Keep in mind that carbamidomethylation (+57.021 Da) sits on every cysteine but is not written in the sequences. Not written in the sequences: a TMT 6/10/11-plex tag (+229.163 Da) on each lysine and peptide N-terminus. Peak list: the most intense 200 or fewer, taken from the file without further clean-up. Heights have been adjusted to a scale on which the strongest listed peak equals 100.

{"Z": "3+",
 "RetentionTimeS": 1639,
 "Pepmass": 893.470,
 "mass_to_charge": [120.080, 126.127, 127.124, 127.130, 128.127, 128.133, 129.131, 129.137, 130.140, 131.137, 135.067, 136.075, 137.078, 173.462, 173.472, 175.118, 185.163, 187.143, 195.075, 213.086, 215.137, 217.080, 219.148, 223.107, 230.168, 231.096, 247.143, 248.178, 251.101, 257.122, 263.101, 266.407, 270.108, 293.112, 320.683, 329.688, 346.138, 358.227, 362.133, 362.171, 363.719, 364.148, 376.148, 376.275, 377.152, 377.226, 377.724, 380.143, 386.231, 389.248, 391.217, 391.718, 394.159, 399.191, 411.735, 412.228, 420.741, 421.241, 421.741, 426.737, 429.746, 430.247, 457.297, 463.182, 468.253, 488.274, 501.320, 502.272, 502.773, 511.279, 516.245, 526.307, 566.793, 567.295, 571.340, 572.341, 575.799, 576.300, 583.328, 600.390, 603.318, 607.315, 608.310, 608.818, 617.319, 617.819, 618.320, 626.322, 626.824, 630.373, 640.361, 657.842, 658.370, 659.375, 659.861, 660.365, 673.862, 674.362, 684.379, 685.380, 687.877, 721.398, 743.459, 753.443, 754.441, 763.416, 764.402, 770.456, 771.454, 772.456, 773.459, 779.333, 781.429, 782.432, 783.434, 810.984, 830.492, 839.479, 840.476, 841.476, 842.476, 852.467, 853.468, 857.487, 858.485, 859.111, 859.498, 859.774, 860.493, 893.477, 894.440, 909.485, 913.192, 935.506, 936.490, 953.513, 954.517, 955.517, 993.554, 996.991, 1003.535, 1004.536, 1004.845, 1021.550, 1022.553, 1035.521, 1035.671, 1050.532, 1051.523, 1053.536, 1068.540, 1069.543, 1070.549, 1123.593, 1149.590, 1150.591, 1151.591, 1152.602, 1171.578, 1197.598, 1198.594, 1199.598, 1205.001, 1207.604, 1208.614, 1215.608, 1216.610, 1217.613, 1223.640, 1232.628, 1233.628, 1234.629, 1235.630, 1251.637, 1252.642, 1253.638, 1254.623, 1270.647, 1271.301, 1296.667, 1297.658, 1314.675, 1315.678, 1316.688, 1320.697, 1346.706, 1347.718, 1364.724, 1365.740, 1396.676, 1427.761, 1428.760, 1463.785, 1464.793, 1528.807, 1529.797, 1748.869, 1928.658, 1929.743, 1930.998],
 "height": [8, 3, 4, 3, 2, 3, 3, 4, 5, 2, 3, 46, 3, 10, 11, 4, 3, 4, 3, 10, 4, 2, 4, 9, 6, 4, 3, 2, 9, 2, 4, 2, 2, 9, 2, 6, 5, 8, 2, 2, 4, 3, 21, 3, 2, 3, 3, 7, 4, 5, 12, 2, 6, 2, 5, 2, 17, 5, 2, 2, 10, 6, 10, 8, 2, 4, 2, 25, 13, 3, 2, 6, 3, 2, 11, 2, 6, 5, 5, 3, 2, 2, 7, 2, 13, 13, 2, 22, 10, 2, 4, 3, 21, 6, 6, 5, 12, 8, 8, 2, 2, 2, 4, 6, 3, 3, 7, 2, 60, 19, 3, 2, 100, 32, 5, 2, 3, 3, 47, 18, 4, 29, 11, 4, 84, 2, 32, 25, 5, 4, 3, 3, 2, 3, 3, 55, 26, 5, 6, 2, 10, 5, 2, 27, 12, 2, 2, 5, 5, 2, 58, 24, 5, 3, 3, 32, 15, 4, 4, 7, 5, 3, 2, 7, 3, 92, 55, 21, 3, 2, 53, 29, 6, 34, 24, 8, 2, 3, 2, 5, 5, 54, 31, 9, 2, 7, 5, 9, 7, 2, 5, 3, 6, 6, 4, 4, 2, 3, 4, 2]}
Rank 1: QVNSLSYETIVFDTAPTGHTLR [confident]
Molecular formula: C116[13C]4H189N30[15N]O38
Calculated monoisotopic mass: 2677.3914 Da
Organism: Chaetomium thermophilum
Neutral mass: 2677.388 Da
Residues whose order the peaks leave open: T20-L21
Annotation:
120.08 → immonium F
126.13 → reporter
127.12 → reporter
127.13 → reporter
128.13 → reporter
128.13 → reporter
129.13 → reporter
129.14 → reporter
130.14 → reporter
131.14 → reporter
136.08 → immonium Y
137.08 → immonium Y M+1
175.12 → y1
187.14 → TI-CO internal
213.09 → ET-H2O internal
215.14 → TI internal
217.08 → DT internal
219.15 → VF-CO internal
223.11 → SY-CO internal
230.17 → intact tag
231.10 → ET internal
247.14 → VF internal
251.10 → SY internal
263.10 → FD internal
293.11 → YE internal
346.14 → FDT-H2O internal
358.23 → b1
362.13 → SYE-H2O internal
362.17 → VFD internal
364.15 → FDT internal
376.15 → YET-H2O internal
377.15 → YET-H2O internal M+1
380.14 → SYE internal
389.25 → y3
391.22 → y7 2+
391.72 → y7 2+ M+1
394.16 → YET internal
426.74 → y8 2+
457.30 → b2
468.25 → y9-H2O 2+
526.31 → y4
571.34 → b3
572.34 → b3 M+1
583.33 → y5
607.32 → PTGHTL internal
608.31 → y11 2+
630.37 → a4
640.36 → b4-H2O
657.84 → y12 2+
658.37 → b4
659.38 → b4 M+1
684.38 → y6
685.38 → y6 M+1
743.46 → a5
753.44 → b5-H2O
754.44 → b5-H2O M+1
763.42 → y7-H2O
764.40 → y7-NH3
771.45 → b5
772.46 → b5 M+1
773.46 → b5 M+2
781.43 → y7
782.43 → y7 M+1
783.43 → y7 M+2
830.49 → a6
840.48 → b6-H2O
841.48 → b6-H2O M+1
842.48 → b6-H2O M+2
852.47 → y8
853.47 → y8 M+1
858.49 → b6
935.51 → y9-H2O
936.49 → y9-NH3
953.51 → y9
954.52 → y9 M+1
955.52 → y9 M+2
993.55 → a7
1003.54 → b7-H2O
1004.54 → b7-H2O M+1
1021.55 → b7
1022.55 → b7 M+1
1050.53 → y10-H2O
1051.52 → y10-NH3
1068.54 → y10
1069.54 → y10 M+1
1070.55 → y10 M+2
1150.59 → b8
1151.59 → b8 M+1
1152.60 → b8 M+2
1197.60 → y11-H2O
1198.59 → y11-H2O M+1
1199.60 → y11-H2O M+2
1215.61 → y11
1216.61 → y11 M+1
1217.61 → y11 M+2
1223.64 → a9
1233.63 → b9-H2O
1234.63 → b9-H2O M+1
1235.63 → b9-H2O M+2
1251.64 → b9
1252.64 → b9 M+1
1253.64 → b9 M+2
1296.67 → y12-H2O
1314.68 → y12
1315.68 → y12 M+1
1316.69 → y12 M+2
1346.71 → b10-H2O
1347.72 → b10-H2O M+1
1364.72 → b10
1427.76 → y13
1428.76 → y13 M+1
1463.79 → b11
1464.79 → b11 M+1
1528.81 → y14
1529.80 → y14 M+1

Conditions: The sample was prepared from Thermochaetoides thermophila. Conditions of this sample: strain: CGMCC 3.17990; material: mycelium; medium: CCM medium; time: 3 days growth; temperature: 30, 50 and 55 °C mixed in one TMT set; fraction: 7. Digested with trypsin. Instrument and fragmentation method: Q Exactive Plus, HCD.